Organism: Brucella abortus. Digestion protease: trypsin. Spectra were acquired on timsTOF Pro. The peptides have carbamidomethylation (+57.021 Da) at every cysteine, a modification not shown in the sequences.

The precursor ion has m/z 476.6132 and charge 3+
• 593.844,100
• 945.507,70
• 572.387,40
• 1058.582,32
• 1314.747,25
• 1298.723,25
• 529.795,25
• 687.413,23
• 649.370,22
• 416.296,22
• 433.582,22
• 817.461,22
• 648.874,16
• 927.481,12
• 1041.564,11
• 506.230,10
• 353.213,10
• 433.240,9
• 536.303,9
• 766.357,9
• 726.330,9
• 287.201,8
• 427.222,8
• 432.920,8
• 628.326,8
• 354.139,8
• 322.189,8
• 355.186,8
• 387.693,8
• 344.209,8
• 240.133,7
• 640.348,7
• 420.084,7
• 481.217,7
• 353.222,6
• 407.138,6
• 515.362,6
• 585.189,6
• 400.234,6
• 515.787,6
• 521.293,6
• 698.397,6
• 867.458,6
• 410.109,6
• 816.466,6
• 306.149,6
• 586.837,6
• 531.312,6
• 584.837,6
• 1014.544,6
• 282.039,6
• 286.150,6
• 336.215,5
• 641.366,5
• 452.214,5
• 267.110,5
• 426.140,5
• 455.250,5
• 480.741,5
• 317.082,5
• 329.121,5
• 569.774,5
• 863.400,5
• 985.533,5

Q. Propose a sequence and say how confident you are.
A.
- IQKLEEDGVIKR (very high)

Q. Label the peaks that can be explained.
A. [(344.21, "y(6)²⁺"), (353.22, "b(3)-NH3"), (416.30, "y(3)"), (515.36, "y(4)"), (529.80, "y(9)²⁺"), (572.39, "y(5)"), (584.84, "y(10)-H2O²⁺"), (593.84, "y(10)²⁺"), (648.87, "y(11)-H2O²⁺"), (649.37, "y(11)-NH3²⁺"), (687.41, "y(6)"), (816.47, "y(7)"), (927.48, "y(8)-H2O"), (945.51, "y(8)"), (1041.56, "y(9)-NH3"), (1058.58, "y(9)"), (1314.75, "y(11)")]

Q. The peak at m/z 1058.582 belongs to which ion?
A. The ion y(9) accounts for m/z 1058.582: the last 9 residues (LEEDGVIKR), charge 1+.

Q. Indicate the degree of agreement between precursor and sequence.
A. Error in ppm: +2.4 (calculated m/z 476.6121).

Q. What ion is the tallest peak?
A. The ion observed at m/z 593.844 is y(10)²⁺. It represents the last 10 residues (KLEEDGVIKR), charge 2+.

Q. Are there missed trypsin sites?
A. 2, located after K3 and K11.